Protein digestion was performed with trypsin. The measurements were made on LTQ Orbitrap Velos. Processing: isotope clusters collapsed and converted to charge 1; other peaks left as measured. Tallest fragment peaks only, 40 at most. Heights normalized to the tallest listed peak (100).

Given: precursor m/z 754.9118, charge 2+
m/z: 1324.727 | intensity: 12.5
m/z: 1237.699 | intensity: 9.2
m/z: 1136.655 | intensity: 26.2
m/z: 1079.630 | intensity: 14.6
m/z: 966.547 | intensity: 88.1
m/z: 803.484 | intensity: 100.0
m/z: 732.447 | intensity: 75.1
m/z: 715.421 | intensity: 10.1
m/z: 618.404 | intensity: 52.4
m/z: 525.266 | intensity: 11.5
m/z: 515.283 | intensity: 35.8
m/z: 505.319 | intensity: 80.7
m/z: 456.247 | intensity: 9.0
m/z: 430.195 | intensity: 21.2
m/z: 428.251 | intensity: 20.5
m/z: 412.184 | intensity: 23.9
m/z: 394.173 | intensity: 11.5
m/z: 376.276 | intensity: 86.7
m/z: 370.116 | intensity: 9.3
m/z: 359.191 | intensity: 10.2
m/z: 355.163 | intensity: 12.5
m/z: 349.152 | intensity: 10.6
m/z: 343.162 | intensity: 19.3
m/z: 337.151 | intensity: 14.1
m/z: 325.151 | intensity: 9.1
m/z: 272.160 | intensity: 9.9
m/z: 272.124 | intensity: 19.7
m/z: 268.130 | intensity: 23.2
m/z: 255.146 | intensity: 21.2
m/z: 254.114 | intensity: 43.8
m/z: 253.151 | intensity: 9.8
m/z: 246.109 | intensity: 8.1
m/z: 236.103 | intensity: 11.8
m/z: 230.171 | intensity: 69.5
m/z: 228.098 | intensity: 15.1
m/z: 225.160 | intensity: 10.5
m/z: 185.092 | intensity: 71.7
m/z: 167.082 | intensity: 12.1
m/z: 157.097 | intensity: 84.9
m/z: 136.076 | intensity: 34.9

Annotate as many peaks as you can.
mz,ion
136.076,imm Y
157.097,a2
167.082,b2-18
185.092,b2
228.098,internal STG-18
230.171,whole tag
246.109,internal STG
254.114,b3-18
272.124,b3
272.160,internal TGL
343.162,internal PSTG
349.152,internal YAN
355.163,b4-18
359.191,internal STGL
376.276,y1
412.184,b5-18
430.195,b5
456.247,internal PSTGL
505.319,y2
525.266,b6-18
618.404,y3
715.421,y4-17
732.447,y4
803.484,y5
966.547,y6
1079.630,y7
1136.655,y8
1237.699,y9
1324.727,y10

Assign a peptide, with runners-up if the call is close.
SPSTGLYANLEK[TMT6plex], 0.99

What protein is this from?
NAD-dependent protein deacetylase sirtuin-2 (Sirt2, Q8VDQ8), residues 98 to 109.

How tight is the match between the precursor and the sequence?
A theoretical m/z of 754.9115 puts the error at +0.4 ppm.

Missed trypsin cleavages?
It has none.